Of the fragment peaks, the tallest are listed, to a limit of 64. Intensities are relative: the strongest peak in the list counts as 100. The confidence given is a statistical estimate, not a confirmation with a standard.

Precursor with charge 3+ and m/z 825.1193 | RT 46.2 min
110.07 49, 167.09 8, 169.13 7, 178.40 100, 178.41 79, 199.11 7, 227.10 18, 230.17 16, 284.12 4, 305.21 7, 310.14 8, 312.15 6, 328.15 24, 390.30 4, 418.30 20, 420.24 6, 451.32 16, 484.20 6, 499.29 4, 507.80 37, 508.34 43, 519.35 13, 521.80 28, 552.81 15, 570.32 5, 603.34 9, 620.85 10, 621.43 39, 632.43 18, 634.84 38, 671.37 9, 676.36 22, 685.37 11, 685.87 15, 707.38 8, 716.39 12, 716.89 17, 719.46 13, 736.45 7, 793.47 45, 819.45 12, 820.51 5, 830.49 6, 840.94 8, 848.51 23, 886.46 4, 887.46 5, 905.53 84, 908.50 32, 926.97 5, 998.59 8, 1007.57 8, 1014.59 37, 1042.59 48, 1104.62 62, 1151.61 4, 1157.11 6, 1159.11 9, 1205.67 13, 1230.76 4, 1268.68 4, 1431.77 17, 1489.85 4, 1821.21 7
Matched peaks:
110.07  Imm-H
199.11  internal TP
227.10  internal PE
305.21  intact tag
310.14  internal PET-H2O
312.15  internal PVD
328.15  internal PET
390.30  a1
418.30  b1
451.32  y1
484.20  internal PVDGD
508.34  y2
519.35  b2
521.80  b7++
552.81  y8++
570.32  b8++
603.34  y9++
621.43  y3
632.43  b3
634.84  b9++
676.36  b10-H2O++
685.37  b10++
685.87  b10++ M+1
707.38  y11-H2O++
716.39  y11++
716.89  y11++ M+1
719.46  b4
736.45  y4
793.47  y5
819.45  precursor-NH3+++
820.51  a5
830.49  b5-H2O
840.94  b13++
848.51  b5
905.53  b6
908.50  y6
926.97  b15++
1007.57  y7
1014.59  a7
1042.59  b7
1104.62  y8
1205.67  y9
1268.68  b9
1431.77  y11
First choice: [TMTpro]-LTLSEGHPETPVDGDLGK[TMTpro] [99%]
Formula: C96[13C]14H179N23[15N]4O36 | Error: +0.1 ppm | Intensity explained: 73% | Bond coverage: 17 of 17 | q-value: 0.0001 | Protein: Protein prune homolog 2 (PRUNE2, Q8WUY3) | Measured neutral mass: 2472.336 Da

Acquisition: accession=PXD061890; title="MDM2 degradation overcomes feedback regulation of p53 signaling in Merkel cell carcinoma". The sample was prepared from Homo sapiens. Proteolysis: trypsin. The instrument in this experiment was Orbitrap Fusion Lumos; ions were fragmented by HCD.